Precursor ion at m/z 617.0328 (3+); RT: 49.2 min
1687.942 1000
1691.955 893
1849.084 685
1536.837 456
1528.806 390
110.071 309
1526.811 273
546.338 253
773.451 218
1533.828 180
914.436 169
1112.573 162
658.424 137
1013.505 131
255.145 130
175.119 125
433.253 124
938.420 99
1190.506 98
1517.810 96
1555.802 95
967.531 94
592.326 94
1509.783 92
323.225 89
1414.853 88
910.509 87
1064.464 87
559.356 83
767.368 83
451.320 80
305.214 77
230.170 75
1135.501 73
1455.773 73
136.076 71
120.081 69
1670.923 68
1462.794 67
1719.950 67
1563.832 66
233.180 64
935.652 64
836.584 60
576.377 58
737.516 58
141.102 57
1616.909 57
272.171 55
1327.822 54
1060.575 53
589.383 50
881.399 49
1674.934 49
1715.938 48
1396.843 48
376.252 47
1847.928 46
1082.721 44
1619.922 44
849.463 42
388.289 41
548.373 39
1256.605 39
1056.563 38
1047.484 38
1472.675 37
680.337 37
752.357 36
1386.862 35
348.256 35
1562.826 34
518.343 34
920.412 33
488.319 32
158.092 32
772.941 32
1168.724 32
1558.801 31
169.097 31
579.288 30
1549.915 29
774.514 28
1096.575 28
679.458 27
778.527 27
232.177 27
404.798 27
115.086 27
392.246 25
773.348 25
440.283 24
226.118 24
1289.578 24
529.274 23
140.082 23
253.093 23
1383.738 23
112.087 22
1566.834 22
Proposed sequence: [+304.2071]-K[+304.2071]VVFSTGSYPR - confident, 99%
Mods: a TMTpro tag on the N-terminus and a TMTpro tag on K1 | Chemical formula: C73[13C]14H139N17[15N]4O22 | Explained intensity: 24% | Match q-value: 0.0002 | Taxon: Rattus norvegicus | Precursor neutral mass: 1848.077 Da
Fragment assignments: [(112.087, "immonium R-NH3"), (120.081, "immonium F"), (136.076, "immonium Y"), (158.092, "y1-NH3"), (175.119, "y1"), (255.145, "y2-NH3"), (272.171, "y2"), (305.214, "cleaved tag"), (576.377, "b5-H2O 2+"), (579.288, "y5"), (680.337, "y6"), (737.516, "b1"), (767.368, "y7"), (836.584, "b2"), (914.436, "y8"), (935.652, "b3"), (1013.505, "y9"), (1082.721, "b4"), (1112.573, "y10"), (1327.822, "b7"), (1386.862, "a8"), (1396.843, "b8-H2O"), (1414.853, "b8"), (1849.084, "prec")]

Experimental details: The sample was sourced from Rattus norvegicus. The sample: material: hippocampus; time: aged (70 weeks old at start); tmt mix: ethanol gavage and water gavage rats; fraction: 22. Peptides were generated by digestion with trypsin. MS/MS acquired on Q Exactive HF.